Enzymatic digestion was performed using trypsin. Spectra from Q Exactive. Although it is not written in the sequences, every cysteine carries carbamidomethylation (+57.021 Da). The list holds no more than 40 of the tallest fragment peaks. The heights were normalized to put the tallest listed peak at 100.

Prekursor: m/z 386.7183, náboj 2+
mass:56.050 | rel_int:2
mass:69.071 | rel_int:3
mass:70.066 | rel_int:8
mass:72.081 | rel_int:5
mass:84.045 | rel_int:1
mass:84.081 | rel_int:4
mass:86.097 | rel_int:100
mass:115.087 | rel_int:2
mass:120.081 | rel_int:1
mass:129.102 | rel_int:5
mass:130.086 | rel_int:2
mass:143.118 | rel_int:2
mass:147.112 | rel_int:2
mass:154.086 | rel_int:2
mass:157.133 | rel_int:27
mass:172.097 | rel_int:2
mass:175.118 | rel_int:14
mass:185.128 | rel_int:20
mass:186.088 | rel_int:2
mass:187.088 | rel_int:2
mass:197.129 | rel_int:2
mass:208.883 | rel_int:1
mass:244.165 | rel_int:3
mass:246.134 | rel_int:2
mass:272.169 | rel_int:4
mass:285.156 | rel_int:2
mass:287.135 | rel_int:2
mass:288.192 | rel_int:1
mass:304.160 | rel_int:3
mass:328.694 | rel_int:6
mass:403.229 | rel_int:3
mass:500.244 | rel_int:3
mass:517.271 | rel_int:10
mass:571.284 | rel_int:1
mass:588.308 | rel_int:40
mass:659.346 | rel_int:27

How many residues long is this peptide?
Its length is 7 residues.

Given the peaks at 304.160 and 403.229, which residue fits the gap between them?
A gap of 99.069 fits valine (V), residue mass 99.068.

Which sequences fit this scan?
IAANVER (99%)

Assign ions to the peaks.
[(72.08, "V immonium"), (84.05, "E-H2O immonium"), (86.10, "L/I immonium"), (157.13, "a2"), (175.12, "y1"), (185.13, "b2"), (186.09, "internal-AN"), (285.16, "internal-ANV"), (287.14, "y2-NH3"), (304.16, "y2"), (403.23, "y3"), (500.24, "y4-NH3"), (517.27, "y4"), (571.28, "y5-NH3"), (588.31, "y5"), (659.35, "y6")]

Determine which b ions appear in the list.
b2.